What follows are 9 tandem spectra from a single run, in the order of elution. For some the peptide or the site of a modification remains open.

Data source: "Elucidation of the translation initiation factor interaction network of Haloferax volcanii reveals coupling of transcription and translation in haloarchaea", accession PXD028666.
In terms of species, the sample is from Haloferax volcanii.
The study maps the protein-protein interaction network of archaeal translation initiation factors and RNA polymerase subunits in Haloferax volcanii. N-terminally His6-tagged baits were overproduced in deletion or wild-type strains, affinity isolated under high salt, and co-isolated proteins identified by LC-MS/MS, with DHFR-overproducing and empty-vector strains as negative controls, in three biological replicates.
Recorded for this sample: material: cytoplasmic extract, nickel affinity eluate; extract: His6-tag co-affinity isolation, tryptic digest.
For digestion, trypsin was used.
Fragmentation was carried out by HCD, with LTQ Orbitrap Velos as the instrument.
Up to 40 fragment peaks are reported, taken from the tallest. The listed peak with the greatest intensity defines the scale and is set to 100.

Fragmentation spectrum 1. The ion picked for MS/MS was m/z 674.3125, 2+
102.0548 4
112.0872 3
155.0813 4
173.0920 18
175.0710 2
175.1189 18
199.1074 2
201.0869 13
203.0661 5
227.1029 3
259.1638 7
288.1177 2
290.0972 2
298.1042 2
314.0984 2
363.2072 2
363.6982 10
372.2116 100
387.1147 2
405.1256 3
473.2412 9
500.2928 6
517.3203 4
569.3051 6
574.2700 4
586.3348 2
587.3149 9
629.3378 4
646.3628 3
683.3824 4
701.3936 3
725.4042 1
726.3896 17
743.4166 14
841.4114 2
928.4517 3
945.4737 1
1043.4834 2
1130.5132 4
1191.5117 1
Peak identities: y1 175.1189; y4 517.3203; y5 646.3628; y6 743.4166; y6++ 372.2116; y8 945.4737; y8++ 473.2412; y10++ 574.2700; b2 201.0869; b3 288.1177; y4-NH3 500.2928; y5-NH3 629.3378; y6-H2O 725.4042; y6-NH3 726.3896; y6-H2O++ 363.2072; y6-NH3++ 363.6982; y7-NH3 841.4114; y8-NH3 928.4517; y9-NH3 1043.4834; y10-NH3 1130.5132; a2 173.0920; int SD-CO 175.0710; int PE-CO 199.1074; int SD 203.0661; int PE 227.1029; int SDS 290.0972; int SDSD 405.1256; int PESVR 569.3051; E immonium 102.0548; R-NH3 immonium 112.0872
Sequence: AESDSDPESVRR (near certain, 99%)
PTMs: none
Theoretical neutral mass: 1346.6062 Da
Backbone bonds with an ion: 7 of 11

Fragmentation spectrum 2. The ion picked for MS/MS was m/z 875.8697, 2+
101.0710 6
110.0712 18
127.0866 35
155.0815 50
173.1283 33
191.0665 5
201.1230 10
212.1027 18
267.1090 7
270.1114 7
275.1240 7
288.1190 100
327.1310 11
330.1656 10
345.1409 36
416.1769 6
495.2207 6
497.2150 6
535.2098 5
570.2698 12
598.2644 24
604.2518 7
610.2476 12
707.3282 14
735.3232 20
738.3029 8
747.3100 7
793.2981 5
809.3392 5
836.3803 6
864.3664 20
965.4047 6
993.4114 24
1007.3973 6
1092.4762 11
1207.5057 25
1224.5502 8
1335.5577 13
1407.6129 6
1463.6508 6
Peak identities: y2 191.0665; y3 288.1190; y4 345.1409; y5 416.1769; b2 201.1230; b3 330.1656; b5 598.2644; b6 735.3232; b7 864.3664; b8 993.4114; b9 1092.4762; b10 1207.5057; b10++ 604.2518; b11 1335.5577; y3-H2O 270.1114; y4-H2O 327.1310; a2 173.1283; a5 570.2698; a6 707.3282; int GP-CO 127.0866; int GP 155.0815; int GPG 212.1027; int HE 267.1090; int HH 275.1240; int HEEV 495.2207; int VEMH 497.2150; int EMHH 535.2098; Q immonium 101.0710; H immonium 110.0712
Sequence: TVEMHHEEVDQAGPGD (near certain, 99%)
PTMs: none
Theoretical neutral mass: 1749.7264 Da
Backbone bonds with an ion: 12 of 15

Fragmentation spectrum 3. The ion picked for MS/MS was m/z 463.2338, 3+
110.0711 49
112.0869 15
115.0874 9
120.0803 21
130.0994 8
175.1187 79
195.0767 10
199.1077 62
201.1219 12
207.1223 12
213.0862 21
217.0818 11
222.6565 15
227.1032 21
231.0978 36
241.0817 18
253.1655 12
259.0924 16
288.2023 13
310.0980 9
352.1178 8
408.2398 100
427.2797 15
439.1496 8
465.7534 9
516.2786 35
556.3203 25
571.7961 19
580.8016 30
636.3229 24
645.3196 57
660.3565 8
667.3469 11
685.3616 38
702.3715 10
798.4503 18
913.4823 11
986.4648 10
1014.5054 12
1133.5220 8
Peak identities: y1 175.1187; y3++ 222.6565; y6++ 408.2398; y7++ 465.7534; y8++ 516.2786; y9++ 580.8016; y10++ 645.3196; b2 227.1032; y3-NH3 427.2797; y4-NH3 556.3203; y5-NH3 685.3616; y6-NH3 798.4503; y7-NH3 913.4823; y9-H2O++ 571.7961; y10-H2O++ 636.3229; a2 199.1077; int ET-H2O 213.0862; int TD 217.0818; int ET 231.0978; int EE-H2O 241.0817; int EE 259.0924; R-NH3 immonium 112.0869
Sequence: PEETDLEELRR via the M+1 peak (near certain, 99%)
PTMs: none
Theoretical neutral mass: 1385.6787 Da
Backbone bonds with an ion: 7 of 10

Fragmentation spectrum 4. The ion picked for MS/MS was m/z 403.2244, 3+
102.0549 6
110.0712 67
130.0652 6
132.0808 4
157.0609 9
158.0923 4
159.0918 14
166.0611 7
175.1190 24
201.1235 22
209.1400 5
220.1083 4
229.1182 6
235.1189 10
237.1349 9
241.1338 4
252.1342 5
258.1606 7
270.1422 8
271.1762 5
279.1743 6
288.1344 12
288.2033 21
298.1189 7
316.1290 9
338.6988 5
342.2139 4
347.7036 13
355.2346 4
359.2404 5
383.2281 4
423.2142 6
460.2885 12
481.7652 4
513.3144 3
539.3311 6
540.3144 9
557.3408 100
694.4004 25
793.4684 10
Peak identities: y1 175.1190; y2 288.2033; y3 359.2404; y4 460.2885; y5 557.3408; y5++ 279.1743; y6 694.4004; y6++ 347.7036; y7 793.4684; b2 229.1182; y1-NH3 158.0923; y2-NH3 271.1762; y3-NH3 342.2139; y5-H2O 539.3311; y5-NH3 540.3144; y6-H2O++ 338.6988; y8-NH3++ 481.7652; a2 201.1235; int VH-CO 209.1400; int HP 235.1189; int VH 237.1349; int EW-CO 288.1344; int EW-H2O 298.1189; int EW 316.1290; int PTAI 383.2281; int WVH 423.2142; E immonium 102.0549; H immonium 110.0712; W immonium 159.0918
Sequence: VEWVHPTAIR (near certain, 99%)
PTMs: none
Theoretical neutral mass: 1206.6509 Da
Backbone bonds with an ion: 8 of 9

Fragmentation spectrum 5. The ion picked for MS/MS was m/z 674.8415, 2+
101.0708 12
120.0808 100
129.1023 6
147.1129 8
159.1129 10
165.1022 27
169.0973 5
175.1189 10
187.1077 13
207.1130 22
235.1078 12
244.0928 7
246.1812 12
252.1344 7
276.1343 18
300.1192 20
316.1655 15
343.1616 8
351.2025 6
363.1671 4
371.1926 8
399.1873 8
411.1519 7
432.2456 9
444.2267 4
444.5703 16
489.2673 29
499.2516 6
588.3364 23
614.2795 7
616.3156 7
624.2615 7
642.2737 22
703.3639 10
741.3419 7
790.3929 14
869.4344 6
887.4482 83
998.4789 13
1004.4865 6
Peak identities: y1 147.1129; y2 246.1812; y4 432.2456; y5 489.2673; y6 588.3364; y7 703.3639; y8 790.3929; y9 887.4482; y9++ 444.2267; b2 187.1077; y1-H2O 129.1023; y9-H2O 869.4344; y10-NH3 998.4789; y10-H2O++ 499.2516; b2-H2O 169.0973; b3-H2O 316.1655; a2 159.1129; int SF-CO 207.1130; int SF 235.1078; int GGE 244.0928; int FQ 276.1343; int PSD 300.1192; int VGGE 343.1616; int SFQ 363.1671; int PSDV 399.1873; Q immonium 101.0708; F immonium 120.0808
Sequence: VSFQPSDVGGEVK (near certain, 99%)
PTMs: none
Theoretical neutral mass: 1347.6670 Da
Backbone bonds with an ion: 9 of 12

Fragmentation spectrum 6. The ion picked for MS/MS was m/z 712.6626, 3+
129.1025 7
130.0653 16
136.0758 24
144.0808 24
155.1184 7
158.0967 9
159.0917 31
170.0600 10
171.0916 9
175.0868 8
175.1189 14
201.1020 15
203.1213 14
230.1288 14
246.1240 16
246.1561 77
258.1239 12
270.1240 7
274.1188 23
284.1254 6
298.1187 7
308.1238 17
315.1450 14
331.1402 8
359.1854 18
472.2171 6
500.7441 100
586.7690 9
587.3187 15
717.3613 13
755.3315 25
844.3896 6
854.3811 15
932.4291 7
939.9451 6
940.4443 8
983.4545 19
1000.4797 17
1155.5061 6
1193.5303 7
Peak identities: none made
Sequence: no peptide assigned

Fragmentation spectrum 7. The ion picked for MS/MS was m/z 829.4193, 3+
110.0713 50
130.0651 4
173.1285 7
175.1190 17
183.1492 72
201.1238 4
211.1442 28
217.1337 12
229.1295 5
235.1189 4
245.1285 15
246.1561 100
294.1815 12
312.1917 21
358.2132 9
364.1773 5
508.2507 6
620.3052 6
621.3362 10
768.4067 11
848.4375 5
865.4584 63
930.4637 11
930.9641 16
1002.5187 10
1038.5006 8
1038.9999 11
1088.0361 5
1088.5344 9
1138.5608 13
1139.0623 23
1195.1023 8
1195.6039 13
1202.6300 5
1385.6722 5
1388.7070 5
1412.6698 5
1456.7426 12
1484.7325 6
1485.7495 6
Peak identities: y1 175.1190; y2 246.1561; y4 508.2507; y5 621.3362; y6 768.4067; y7 865.4584; y8 1002.5187; y10 1202.6300; y11 1388.7070; y15++ 930.4637; y17++ 1038.5006; y18++ 1088.0361; y19++ 1138.5608; y20++ 1195.1023; b2 211.1442; b3 312.1917; b12 1385.6722; b13 1484.7325; y2-NH3 229.1295; y7-NH3 848.4375; b3-H2O 294.1815; a2 183.1492; a13 1456.7426; int TV-CO 173.1285; int TV 201.1238; int PF-CO 217.1337; int HP 235.1189; int PF 245.1285; int PFL 358.2132; int PFLFD 620.3052; H immonium 110.0713; y15++ isotope 930.9641; y17++ isotope 1038.9999; y18++ isotope 1088.5344; y19++ isotope 1139.0623; y20++ isotope 1195.6039
Sequence: PLTVTDEGREWTVHPFLFDAR (near certain, 99%)
PTMs: none
Theoretical neutral mass: 2485.2390 Da
Backbone bonds with an ion: 15 of 20

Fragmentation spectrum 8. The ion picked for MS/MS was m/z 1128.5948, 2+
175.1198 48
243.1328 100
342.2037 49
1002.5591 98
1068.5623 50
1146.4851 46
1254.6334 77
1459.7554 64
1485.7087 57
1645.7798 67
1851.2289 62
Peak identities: y1 175.1198; y10 1002.5591; y15 1459.7554; y17 1645.7798; b2 243.1328; b3 342.2037; b10 1068.5623; b12 1254.6334
Sequence: LEVLRDAAAEADSLEAVASVAR (very likely, 90%)
PTMs: none
Theoretical neutral mass: 2255.1757 Da
Backbone bonds with an ion: 7 of 21

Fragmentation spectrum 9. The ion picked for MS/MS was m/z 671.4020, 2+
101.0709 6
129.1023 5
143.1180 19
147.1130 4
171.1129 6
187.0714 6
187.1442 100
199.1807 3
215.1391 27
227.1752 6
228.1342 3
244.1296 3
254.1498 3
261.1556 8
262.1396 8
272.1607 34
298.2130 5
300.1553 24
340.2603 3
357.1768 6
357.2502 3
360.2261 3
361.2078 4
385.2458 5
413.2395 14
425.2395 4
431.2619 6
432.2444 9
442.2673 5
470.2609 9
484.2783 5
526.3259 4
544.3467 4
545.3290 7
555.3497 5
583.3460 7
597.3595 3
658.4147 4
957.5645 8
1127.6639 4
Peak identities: y1 147.1130; y2 262.1396; y3 361.2078; y4 432.2444; y5 545.3290; y6 658.4147; y9 957.5645; y11 1127.6639; b2 215.1391; b3 272.1607; b4 385.2458; b5 442.2673; y1-H2O 129.1023; y2-H2O 244.1296; b3-H2O 254.1498; a2 187.1442; a4 357.2502; int LG-CO 143.1180; int LG 171.1129; int GE 187.0714; int LI-CO 199.1807; int LI 227.1752; int GIG 228.1342; int IIA 298.2130; int IGE 300.1553; int LII 340.2603; int GIGE 357.1768; int IGEL 413.2395
Sequence: TLGIGELIIAVN[+0.9840]K (very likely, 90%)
PTMs: deamidation on N12
Theoretical neutral mass: 1340.7915 Da
Backbone bonds with an ion: 10 of 12